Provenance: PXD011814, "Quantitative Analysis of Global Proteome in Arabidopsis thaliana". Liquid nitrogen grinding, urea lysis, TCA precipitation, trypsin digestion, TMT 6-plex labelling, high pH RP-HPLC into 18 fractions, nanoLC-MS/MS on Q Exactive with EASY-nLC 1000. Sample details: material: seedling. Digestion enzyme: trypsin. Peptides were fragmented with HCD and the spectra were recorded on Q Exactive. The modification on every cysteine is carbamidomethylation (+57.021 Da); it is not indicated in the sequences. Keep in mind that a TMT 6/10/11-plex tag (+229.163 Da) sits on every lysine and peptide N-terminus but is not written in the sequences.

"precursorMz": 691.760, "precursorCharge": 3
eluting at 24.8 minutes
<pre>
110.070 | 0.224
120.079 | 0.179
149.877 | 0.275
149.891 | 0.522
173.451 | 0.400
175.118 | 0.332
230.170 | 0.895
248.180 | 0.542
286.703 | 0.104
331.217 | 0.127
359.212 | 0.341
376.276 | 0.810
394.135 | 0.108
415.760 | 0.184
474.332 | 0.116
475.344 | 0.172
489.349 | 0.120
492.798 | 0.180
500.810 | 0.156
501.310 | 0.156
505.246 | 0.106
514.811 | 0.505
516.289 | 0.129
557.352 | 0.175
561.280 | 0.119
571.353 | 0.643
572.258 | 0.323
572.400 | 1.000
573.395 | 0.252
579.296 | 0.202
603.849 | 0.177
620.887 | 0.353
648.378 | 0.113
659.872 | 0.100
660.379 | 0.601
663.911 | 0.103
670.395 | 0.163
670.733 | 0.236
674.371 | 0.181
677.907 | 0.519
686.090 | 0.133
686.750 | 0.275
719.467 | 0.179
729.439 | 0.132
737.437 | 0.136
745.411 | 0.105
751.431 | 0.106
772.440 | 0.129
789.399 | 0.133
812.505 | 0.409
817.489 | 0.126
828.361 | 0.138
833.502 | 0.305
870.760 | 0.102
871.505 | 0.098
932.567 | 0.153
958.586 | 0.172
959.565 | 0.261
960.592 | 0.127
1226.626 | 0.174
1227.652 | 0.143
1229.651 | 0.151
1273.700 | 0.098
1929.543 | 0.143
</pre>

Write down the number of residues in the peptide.
Peptide length = 12 residues.

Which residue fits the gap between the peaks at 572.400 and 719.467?
The match is phenylalanine (F): gap 147.067, residue mass 147.068.

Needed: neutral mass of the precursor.
That works out to 2072.258 Da: (m/z − 1.00728) × 3.

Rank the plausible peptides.
EKNPTLVNFPVK (confidence 99%)

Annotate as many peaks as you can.
120.079 is F immonium; 230.170 is tag ion; 286.703 is y3++; 331.217 is a1; 359.212 is b1; 376.276 is y1; 415.760 is b3++; 475.344 is y2; 514.811 is b5++; 571.353 is b6++; 572.400 is y3; 620.887 is b7++; 670.395 is y10-H2O++; 677.907 is b8++; 686.090 is p-NH3+++; 719.467 is y4; 812.505 is b3-H2O; 833.502 is y5

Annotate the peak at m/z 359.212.
At m/z 359.212 the ion is b1, which denotes the first residue (E), charge 1+.

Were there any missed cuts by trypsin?
n = 1; after K2.